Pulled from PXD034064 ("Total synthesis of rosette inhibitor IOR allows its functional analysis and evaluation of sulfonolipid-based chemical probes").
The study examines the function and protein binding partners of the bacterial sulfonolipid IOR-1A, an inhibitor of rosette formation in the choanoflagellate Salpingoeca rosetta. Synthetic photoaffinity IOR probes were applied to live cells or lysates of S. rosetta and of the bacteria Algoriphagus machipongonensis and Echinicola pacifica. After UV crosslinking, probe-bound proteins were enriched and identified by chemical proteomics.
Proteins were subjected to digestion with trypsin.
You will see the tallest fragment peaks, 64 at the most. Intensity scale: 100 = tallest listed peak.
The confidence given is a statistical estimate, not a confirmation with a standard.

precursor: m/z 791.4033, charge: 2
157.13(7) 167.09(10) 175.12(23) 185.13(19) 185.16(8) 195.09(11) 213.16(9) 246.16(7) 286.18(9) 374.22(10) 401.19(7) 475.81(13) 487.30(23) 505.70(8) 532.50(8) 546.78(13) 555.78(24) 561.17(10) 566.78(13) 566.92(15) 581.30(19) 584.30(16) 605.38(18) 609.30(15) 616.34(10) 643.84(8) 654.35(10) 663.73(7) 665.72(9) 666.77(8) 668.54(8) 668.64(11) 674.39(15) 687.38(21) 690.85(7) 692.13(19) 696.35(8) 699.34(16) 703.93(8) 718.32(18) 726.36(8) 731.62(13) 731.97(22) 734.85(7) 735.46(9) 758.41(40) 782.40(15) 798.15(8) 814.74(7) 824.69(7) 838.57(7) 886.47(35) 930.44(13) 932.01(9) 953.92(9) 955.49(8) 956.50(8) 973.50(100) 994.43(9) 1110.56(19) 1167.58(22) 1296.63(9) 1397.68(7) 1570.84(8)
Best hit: LATEGHSQAAEIQAR
How sure: 99%
Chemical formula: C65H108N22O24
Share of listed intensity explained: 58%
Bond coverage: 14 of 14
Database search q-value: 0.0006
From protein: Spectrin (PTSG_09540, F2ULA6)
Order not shown by the fragments: none
Fragment annotation:
157.13(7)[a2] 167.09(10)[GH-28 internal] 175.12(23)[y1] 185.13(19)[b2] 185.16(8)[?] 195.09(11)[GH internal] 213.16(9)[?] 246.16(7)[y2] 286.18(9)[b3] 374.22(10)[y3] 401.19(7)[?] 475.81(13)[?] 487.30(23)[y4] 505.70(8)[?] 532.50(8)[?] 546.78(13)[y10-18^2] 555.78(24)[y10^2] 561.17(10)[?] 566.78(13)[?] 566.92(15)[?] 581.30(19)[a6] 584.30(16)[y11^2] 605.38(18)[?] 609.30(15)[b6] 616.34(10)[y5] 643.84(8)[?] 654.35(10)[?] 663.73(7)[?] 665.72(9)[?] 666.77(8)[?] 668.54(8)[?] 668.64(11)[?] 674.39(15)[?] 687.38(21)[y6] 690.85(7)[?] 692.13(19)[?] 696.35(8)[?] 699.34(16)[y13^2] 703.93(8)[?] 718.32(18)[?] 726.36(8)[?] 731.62(13)[?] 731.97(22)[?] 734.85(7)[y14^2] 735.46(9)[?] 758.41(40)[y7] 782.40(15)[prec-18^2] 798.15(8)[?] 814.74(7)[?] 824.69(7)[?] 838.57(7)[?] 886.47(35)[y8] 930.44(13)[?] 932.01(9)[?] 953.92(9)[?] 955.49(8)[y9-18] 956.50(8)[y9-18 iso1] 973.50(100)[y9] 994.43(9)[?] 1110.56(19)[y10] 1167.58(22)[y11] 1296.63(9)[y12] 1397.68(7)[y13] 1570.84(8)[?]